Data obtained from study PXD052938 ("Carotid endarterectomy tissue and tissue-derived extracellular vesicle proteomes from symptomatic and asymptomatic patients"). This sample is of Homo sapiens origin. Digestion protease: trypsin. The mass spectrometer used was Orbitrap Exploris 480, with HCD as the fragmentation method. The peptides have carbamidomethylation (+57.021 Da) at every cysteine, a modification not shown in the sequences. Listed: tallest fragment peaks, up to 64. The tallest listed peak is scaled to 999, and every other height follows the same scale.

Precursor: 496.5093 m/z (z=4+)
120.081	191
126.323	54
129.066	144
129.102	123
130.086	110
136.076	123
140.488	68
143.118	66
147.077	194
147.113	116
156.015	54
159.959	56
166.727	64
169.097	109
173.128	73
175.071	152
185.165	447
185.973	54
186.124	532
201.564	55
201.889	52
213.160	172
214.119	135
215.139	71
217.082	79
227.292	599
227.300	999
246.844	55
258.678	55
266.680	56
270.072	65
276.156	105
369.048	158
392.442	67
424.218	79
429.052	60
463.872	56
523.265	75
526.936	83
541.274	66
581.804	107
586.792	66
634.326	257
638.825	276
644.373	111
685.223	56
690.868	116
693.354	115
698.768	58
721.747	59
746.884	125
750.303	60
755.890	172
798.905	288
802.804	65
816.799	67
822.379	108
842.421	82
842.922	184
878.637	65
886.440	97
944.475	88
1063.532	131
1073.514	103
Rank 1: VLSSSEISVHW[Trp->Kynurenin]EHVLEK
Est. probability: 0.80
Runners-up: something unlisted - 0.20
Precursor neutral mass: 1982.008 Da
Matched peaks: 129.102 y1-H2O; 130.086 y1-NH3; 147.113 y1; 185.165 a2; 213.160 b2; 276.156 y2; 541.274 y8 2+; 581.804 y9-H2O 2+; 634.326 y10 2+; 690.868 y11 2+; 798.905 y13 2+; 842.421 y14 2+; 1063.532 y8-H2O